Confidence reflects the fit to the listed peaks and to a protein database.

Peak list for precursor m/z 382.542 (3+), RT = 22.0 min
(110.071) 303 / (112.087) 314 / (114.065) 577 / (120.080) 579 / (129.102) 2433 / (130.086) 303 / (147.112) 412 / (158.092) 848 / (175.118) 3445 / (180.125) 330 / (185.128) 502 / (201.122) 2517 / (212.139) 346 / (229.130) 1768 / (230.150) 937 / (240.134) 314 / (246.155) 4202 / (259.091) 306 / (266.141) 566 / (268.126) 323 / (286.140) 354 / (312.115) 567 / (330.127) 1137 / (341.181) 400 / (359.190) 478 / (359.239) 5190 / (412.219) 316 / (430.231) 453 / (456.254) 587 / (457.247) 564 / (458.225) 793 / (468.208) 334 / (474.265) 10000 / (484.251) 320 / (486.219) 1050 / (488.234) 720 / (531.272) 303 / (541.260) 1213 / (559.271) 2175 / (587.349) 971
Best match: TKEEALDIAR
Probability: 0.99
Formula: C48H84N14O18
Calculated mass: 1144.6088 Da
Matched intensity: 76%
Matched peaks:
  175.118 y1+
  246.155 y2+
  359.239 y3+
  180.125 y3++
  474.265 y4+
  587.349 y5+
  230.150 b2+
  359.190 b3+
  488.234 b4+
  559.271 b5+
  158.092 y1-NH3+
  229.130 y2-NH3+
  456.254 y4-H2O+
  212.139 b2-H2O+
  341.181 b3-H2O+
  541.260 b5-H2O+
  531.272 a5+
  185.128 int(AL)
  259.091 int(EE)
  312.115 int(EEA-H2O)
  330.127 int(EEA)
  458.225 int(KEEA)
  112.087 imm. R-NH3

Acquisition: Cleavage enzyme: trypsin. Fragment spectra were generated by HCD and measured on Orbitrap Exploris 480.